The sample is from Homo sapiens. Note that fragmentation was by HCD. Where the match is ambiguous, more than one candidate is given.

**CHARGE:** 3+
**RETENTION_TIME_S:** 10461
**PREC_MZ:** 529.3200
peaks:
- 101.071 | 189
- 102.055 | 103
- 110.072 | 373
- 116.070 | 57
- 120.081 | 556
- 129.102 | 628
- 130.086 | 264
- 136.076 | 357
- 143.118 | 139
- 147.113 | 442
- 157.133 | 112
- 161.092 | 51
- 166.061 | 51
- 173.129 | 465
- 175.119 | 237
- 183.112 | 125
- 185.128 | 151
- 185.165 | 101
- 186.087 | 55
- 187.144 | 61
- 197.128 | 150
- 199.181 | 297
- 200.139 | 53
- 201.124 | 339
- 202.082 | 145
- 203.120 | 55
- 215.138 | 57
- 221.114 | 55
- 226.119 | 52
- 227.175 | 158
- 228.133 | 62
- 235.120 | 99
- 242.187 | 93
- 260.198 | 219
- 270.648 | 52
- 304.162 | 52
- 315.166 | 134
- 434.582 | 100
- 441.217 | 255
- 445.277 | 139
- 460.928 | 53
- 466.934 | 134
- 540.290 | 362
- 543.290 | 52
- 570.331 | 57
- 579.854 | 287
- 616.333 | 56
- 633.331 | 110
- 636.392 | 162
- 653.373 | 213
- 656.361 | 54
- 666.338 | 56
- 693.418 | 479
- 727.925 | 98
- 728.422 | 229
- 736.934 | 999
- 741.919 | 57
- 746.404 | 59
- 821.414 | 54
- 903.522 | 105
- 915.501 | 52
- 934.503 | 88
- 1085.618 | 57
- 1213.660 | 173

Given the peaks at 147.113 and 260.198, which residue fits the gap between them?
The peaks are 113.085 apart, matching leucine or isoleucine (L/I) with residue mass 113.084.

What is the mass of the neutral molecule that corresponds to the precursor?
It comes to 1584.938 Da, via (m/z − 1.00728) × 3.

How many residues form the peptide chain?
14 amino acid residues.

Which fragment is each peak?
147.113  y1 +K
260.198  y2 +L
445.277  y4 +GQ
903.522  y8
579.854  y10 2+ +VR
636.392  y11 2+ +L
693.418  y12 2+ +N
736.934  y13 2+ +S
201.124  b2 +IS
315.166  b3 +N
129.102  y1-H2O
130.086  y1-NH3
242.187  y2-H2O
727.925  y13-H2O 2+
728.422  y13-NH3 2+
183.112  b2-H2O
173.129  a2
186.087  internal GQ
187.144  internal TL-CO
197.128  internal TL-H2O
200.139  internal NL-CO
202.082  internal SN
215.138  internal TL
228.133  internal NL
101.071  immonium Q
120.081  immonium F

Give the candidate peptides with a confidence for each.
ISNLVRPFTLGQLK
Probability correct: 99%